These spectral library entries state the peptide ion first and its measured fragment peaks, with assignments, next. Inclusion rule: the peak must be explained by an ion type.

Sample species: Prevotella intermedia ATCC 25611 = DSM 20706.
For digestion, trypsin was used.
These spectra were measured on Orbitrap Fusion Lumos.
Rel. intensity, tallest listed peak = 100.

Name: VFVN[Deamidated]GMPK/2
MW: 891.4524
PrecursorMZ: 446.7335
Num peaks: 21
84.081 2 K-NH3 immonium
101.107 1 K immonium
104.053 8 M immonium
120.081 67 F immonium
129.102 6 y1-H2O
147.113 7 y1
215.103 1 internal VN[Deamidated]
219.149 77 a2
226.155 14 y2-H2O
227.139 1 y2-NH3
244.166 100 y2
247.144 24 b2
272.124 13 internal VN[Deamidated]G
304.096 2 internal N[Deamidated]GM
375.206 2 y3
403.165 2 internal VN[Deamidated]GM
419.193 3 internal FVN[Deamidated]G
432.228 20 y4
547.255 22 y5
646.324 43 y6
793.392 18 y7
P(correct): 99%